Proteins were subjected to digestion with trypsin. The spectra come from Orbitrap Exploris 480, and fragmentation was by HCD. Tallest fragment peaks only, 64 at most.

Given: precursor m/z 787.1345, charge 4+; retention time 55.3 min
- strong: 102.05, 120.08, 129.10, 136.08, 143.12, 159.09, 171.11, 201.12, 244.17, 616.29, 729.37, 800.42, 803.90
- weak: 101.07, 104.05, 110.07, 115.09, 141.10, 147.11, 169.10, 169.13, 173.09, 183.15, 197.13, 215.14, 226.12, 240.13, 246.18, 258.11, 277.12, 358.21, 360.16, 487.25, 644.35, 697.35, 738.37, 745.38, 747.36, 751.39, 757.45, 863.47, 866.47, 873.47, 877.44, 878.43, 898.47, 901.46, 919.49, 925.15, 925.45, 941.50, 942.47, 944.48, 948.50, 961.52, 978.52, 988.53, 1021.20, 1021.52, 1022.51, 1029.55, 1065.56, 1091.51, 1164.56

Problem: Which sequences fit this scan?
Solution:
1) FKKEMEEELLDTLFETACSTALEENPK (confidence 90%)

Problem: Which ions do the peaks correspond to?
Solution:
m/z 120.08: immonium F
m/z 129.10: y1-H2O
m/z 102.05: immonium E
m/z 729.37: y6
m/z 244.17: y2
m/z 800.42: y7
m/z 803.90: b13++
m/z 616.29: y5
m/z 877.44: b14++
m/z 1091.51: y10
m/z 747.36: b12++
m/z 901.46: y8
m/z 104.05: immonium M
m/z 487.25: y4
m/z 147.11: y1
m/z 358.21: y3
m/z 738.37: b12-H2O++
m/z 1164.56: b9

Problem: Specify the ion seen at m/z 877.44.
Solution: m/z 877.44 represents b14++, namely the first 14 residues (FKKEMEEELLDTLF), charge 2+.

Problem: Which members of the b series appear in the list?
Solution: b9, b12, b13 and b14.

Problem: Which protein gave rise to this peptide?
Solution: Trigger factor (tig, B2UQZ3), residues 58 to 84.